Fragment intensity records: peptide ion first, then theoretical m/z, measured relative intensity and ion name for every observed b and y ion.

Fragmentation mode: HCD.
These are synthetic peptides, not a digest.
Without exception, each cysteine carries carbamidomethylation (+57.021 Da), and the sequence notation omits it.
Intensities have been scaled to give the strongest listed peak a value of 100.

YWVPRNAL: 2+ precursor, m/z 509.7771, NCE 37
132.102 1 y1
159.095 14 imm W
285.672 1 y5^2+
350.150 29 b2
473.283 5 y4
570.336 100 y5
669.404 63 y6
855.484 15 y7

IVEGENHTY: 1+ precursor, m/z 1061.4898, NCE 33
213.160 23 b2
283.129 13 y2
342.202 10 b3
399.224 4 b4
420.188 87 y3
528.266 16 b5
534.231 34 y4
642.309 22 b6
663.273 9 y5
720.295 39 y6
779.368 100 b7
849.337 31 y7
880.416 62 b8
948.406 17 y8

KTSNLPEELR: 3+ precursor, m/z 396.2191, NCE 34
175.119 32 y1
230.150 4 b2
288.203 49 y2
317.182 4 b3
322.174 48 y5^2+
417.246 38 y3
431.225 32 b4
544.309 15 b5
546.288 61 y4
643.341 100 y5

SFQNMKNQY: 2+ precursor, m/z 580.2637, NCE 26
182.081 70 y1
235.108 81 b2
310.140 8 y2
363.166 29 b3
424.183 12 y3
425.697 22 b7^2+
463.213 47 y7^2+
477.209 19 b4
489.727 33 b8^2+
536.748 8 y8^2+
552.278 47 y4
608.250 32 b5
683.318 44 y5
736.345 9 b6
797.361 100 y6
850.388 34 b7
925.420 70 y7
978.446 37 b8

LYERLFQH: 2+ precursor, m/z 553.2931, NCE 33
156.077 100 y1
277.155 3 b2
284.135 2 y2
406.197 2 b3
431.204 3 y3
496.751 8 y7^2+
544.288 5 y4
562.298 7 b4
675.382 8 b5
700.389 3 y5
822.451 19 b6
829.432 15 y6
950.509 56 b7
992.495 12 y7

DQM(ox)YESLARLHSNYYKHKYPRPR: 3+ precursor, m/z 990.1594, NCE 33
175.119 33 y1
244.093 92 b2
272.172 42 y2
391.128 25 b3
408.746 17 y6^2+
477.275 100 y7^2+
525.326 67 y4
541.323 33 y8^2+
622.854 17 y9^2+
688.389 83 y5
704.386 25 y10^2+
761.407 17 y11^2+
816.484 75 y6
873.453 17 y13^2+
929.995 25 y14^2+
953.543 67 y7
1081.638 17 y8
1143.622 17 y18^2+
1289.675 25 y20^2+

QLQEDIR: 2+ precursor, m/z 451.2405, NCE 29
175.119 16 y1
242.150 9 b2
288.203 100 y2
330.669 4 y5^2+
370.208 2 b3
403.230 19 y3
532.273 36 y4
660.331 52 y5
773.415 7 y6

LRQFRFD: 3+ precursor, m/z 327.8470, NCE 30
134.045 26 y1
270.192 34 b2
281.113 15 y2
351.214 41 b5^2+
398.251 15 b3
434.725 100 y6^2+
437.214 35 y3
545.319 12 b4
584.283 23 y4

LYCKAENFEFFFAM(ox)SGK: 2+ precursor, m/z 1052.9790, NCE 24
147.113 8 y1
204.134 11 y2
277.155 14 b2
291.166 27 y3
437.185 48 b3
438.202 34 y4
509.239 40 y5
565.280 19 b4
636.317 35 b5
656.307 41 y6
765.360 46 b6
803.376 36 y7
834.890 35 y14^2+
879.403 23 b7
914.905 100 y15^2+
950.444 41 y8
996.437 17 y16^2+
1026.471 31 b8
1079.487 44 y9
1155.514 26 b9
1226.555 39 y10
1302.582 15 b10
1340.598 41 y11
1449.651 14 b11
1469.641 39 y12
1540.678 54 y13
1596.719 19 b12
1667.756 10 b13
1668.773 23 y14
1814.792 6 b14